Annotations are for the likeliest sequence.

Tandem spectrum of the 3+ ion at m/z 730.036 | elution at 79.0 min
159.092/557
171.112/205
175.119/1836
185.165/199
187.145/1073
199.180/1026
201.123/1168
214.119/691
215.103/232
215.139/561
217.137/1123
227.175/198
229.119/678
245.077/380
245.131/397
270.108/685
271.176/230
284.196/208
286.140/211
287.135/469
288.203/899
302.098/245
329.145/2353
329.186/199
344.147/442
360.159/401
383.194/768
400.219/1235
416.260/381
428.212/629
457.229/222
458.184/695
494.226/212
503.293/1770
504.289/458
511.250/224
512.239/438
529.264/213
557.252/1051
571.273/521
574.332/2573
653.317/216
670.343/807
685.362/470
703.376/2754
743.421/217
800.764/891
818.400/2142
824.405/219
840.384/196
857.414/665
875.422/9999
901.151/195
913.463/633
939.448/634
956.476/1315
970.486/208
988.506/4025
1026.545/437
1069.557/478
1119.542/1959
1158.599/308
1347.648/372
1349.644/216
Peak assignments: int IG (171.112); y1 (175.119); int VE-CO (201.123); b2 (214.119); int DV (215.103); int IM-CO (217.137); int VE (229.119); int DE (245.077); int IM (245.131); y2-NH3 (271.176); int IGD (286.140); int K[Carbamyl]D (287.135); y2 (288.203); int GDE (302.098); b3 (329.145); int DVE (344.147); int DIM (360.159); a4 (400.219); y3 (416.260); b4 (428.212); int DVEI (457.229); int NDVE (458.184); y4 (503.293); a5 (529.264); b5 (557.252); y5 (574.332); b6-NH3 (653.317); b6 (670.343); y6-H2O (685.362); y6 (703.376); y7 (818.400); b7-NH3 (824.405); y8-H2O (857.414); y8 (875.422); b8-NH3 (939.448); b8 (956.476); y9-H2O (970.486); y9 (988.506); b9 (1069.557); y10 (1119.542); y12 (1347.648)
Best match: VNDVEIK[Carbamyl]DIMIGDEASQLR - probable, 90%
Formula: C91H154N26O34S | Calculated monoisotopic mass: 2187.0841 Da | Share of listed intensity explained: 82% | From protein: Actin-related protein 2 (DPMN_071390, A0A9D3Z2V3) | Organism: Dreissena polymorpha

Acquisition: Sampled organism(s): Dreissena polymorpha. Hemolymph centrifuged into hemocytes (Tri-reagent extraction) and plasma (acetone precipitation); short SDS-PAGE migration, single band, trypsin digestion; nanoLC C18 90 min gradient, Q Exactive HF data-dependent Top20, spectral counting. The proteins underwent trypsin digestion. Spectra from Q Exactive HF.